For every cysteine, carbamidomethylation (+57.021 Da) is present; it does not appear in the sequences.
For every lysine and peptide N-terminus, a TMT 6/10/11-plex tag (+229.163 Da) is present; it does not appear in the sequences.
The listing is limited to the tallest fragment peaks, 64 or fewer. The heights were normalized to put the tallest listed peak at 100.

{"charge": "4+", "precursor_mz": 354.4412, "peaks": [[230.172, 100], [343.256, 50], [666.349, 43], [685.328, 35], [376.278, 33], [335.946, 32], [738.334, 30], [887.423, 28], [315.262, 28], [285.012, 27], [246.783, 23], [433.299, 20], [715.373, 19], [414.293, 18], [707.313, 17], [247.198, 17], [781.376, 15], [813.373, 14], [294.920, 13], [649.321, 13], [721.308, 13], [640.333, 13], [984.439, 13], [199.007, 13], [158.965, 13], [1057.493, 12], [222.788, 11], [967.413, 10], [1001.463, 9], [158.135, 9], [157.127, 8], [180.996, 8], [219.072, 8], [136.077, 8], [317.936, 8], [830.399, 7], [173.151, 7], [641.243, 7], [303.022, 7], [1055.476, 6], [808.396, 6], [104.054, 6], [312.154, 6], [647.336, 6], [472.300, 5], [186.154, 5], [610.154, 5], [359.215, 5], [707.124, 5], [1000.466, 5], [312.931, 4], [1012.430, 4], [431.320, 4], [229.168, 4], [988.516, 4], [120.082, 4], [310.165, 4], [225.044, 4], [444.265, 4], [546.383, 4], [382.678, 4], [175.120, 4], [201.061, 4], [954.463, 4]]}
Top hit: IANGDMLGK and a calcium ion in place of two protons (+37.947 Da), position not fixed by the fragments - very likely, 90%
Source protein: Malate dehydrogenase (mdh, Q0K8F5)
Taxon: Cupriavidus necator
Precursor neutral mass: 1413.736 Da
Marked peaks:
imm. M	104.05
intact tag	230.17
a1	315.26
b1	343.26
y1	376.28
b2	414.29
y2	433.30
y3	546.38
b5-NH3	721.31
b5	738.33
y5-NH3	813.37
y5	830.40
y6	887.42
y7-NH3	984.44
y7	1001.46
y8-NH3	1055.48

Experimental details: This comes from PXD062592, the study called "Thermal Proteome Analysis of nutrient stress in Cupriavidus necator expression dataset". Sample origin: Cupriavidus necator H16. Recorded for this sample: strain: H16; material: cells. Proteins were subjected to digestion with trypsin. Source instrument: Q Exactive. Charge deconvolution was applied to those fragments whose charge was readable.